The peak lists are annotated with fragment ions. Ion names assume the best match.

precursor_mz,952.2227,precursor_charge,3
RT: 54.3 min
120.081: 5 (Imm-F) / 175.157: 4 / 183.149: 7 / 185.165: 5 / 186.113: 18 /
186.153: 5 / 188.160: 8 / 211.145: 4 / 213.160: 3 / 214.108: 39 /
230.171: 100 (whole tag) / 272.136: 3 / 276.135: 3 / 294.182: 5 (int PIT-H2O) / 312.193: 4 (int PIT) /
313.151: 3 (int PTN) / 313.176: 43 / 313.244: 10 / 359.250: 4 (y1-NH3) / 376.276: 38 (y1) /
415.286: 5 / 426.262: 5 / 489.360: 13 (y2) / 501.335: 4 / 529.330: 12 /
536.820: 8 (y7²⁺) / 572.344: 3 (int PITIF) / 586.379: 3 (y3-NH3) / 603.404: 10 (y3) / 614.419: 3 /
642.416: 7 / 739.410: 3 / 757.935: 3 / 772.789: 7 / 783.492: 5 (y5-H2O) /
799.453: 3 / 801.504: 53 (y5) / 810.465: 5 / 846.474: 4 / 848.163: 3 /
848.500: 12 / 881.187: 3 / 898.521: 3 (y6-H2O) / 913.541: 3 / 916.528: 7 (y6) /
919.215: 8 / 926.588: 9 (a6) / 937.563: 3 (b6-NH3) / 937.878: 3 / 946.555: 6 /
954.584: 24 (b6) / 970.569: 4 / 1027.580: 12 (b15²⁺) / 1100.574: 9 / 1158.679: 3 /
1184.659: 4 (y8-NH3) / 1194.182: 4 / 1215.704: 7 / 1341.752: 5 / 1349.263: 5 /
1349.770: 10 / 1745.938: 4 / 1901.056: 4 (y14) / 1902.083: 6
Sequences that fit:
  [TMT6plex]-LVINGK[Succinyl]PITIFQERDPTNIK[TMT6plex]: unlikely

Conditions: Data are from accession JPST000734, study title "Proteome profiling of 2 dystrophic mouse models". Biological source: Mus musculus. Experimental condition: strain: C57BL/6 background; material: tibialis anterior muscle; health: mixed: healthy and Duchenne muscular dystrophy models; time: 80 weeks of age; multiplexed genotypes: wild type, mdx, mdx52 (3 mice each); fraction: IEF fraction 62. Peptides were produced with trypsin as the protease. Instrument and fragmentation method: Q Exactive, HCD.